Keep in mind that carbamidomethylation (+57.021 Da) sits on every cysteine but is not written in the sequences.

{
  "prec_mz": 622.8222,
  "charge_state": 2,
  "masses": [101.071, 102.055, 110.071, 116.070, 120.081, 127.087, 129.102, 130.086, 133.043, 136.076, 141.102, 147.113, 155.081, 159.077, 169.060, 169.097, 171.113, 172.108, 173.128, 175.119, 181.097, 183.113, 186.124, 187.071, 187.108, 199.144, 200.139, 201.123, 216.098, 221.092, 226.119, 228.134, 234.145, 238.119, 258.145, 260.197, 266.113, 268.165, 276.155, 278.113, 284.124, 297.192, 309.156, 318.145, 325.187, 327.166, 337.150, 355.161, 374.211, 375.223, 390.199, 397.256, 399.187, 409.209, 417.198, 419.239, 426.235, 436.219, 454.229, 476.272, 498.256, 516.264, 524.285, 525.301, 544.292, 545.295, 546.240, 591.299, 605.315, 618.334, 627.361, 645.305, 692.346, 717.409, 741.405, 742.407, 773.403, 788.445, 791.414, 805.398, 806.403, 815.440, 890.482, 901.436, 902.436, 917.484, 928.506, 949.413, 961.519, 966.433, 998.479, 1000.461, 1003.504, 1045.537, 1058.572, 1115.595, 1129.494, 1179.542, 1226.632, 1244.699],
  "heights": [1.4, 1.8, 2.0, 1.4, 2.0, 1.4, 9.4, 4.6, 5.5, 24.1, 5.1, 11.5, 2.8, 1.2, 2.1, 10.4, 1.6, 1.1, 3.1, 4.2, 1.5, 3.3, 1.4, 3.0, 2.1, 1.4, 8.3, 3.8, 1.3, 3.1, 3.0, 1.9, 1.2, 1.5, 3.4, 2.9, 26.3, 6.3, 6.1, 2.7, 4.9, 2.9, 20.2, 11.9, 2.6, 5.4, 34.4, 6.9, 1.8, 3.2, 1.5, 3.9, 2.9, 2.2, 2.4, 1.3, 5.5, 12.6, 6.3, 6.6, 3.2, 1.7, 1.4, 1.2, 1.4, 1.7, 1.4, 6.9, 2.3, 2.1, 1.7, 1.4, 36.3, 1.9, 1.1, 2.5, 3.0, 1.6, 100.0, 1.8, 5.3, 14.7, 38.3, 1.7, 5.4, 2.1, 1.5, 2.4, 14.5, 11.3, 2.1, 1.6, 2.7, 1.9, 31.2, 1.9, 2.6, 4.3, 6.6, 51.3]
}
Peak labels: y1 (175.119) | y3 (419.239) | y5 (618.334) | y6 (717.409) | y7 (788.445) | y8 (917.484) | y9 (1045.537) | a1 (101.071) | a2 (172.108) | imm E (102.055) | imm F (120.081)
Assignment: QAQEAVAQPFR 80%

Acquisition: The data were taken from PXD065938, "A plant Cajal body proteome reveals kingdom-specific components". Origin (species): Nicotiana benthamiana. Experimental condition: material: leaf nuclear fractions and isolated Cajal bodies; extract: fluorescence-activated sorted nuclei and particles, crosslink reversed; method: label-free, Orbitrap Exploris 480, top20 HCD; pooled peak list. The peptides result from digestion with trypsin. Charge deconvolution was applied to those fragments whose charge was readable.